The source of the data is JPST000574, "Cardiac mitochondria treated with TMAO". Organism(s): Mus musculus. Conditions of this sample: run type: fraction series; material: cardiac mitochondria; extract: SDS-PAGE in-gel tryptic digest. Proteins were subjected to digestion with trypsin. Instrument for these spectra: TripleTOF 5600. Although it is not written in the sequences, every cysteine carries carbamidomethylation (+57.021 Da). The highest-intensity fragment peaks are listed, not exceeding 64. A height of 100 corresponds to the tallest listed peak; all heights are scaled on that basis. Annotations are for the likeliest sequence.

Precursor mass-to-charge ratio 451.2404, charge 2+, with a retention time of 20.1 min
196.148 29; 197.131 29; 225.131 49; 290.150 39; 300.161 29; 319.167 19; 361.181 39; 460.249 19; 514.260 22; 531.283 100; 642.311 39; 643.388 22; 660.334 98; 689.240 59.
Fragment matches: 290.150 -> y_2 | 361.181 -> y_3 | 460.249 -> y_4 | 531.283 -> y_5 | 660.334 -> y_6 | 514.260 -> y_5-NH3 | 642.311 -> y_6-H2O
Top hit: QLEAVADR - almost certain
Modifications: none
Chemical formula: C37H64N12O14
Error: -0.3 ppm
Intensity explained: 60%
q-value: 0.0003
From protein: Ubiquinone biosynthesis monooxygenase COQ6, mitochondrial (Coq6, Q8R1S0)
Protein positions: 163-170
Order taken from the database: Q1-L2, D7-R8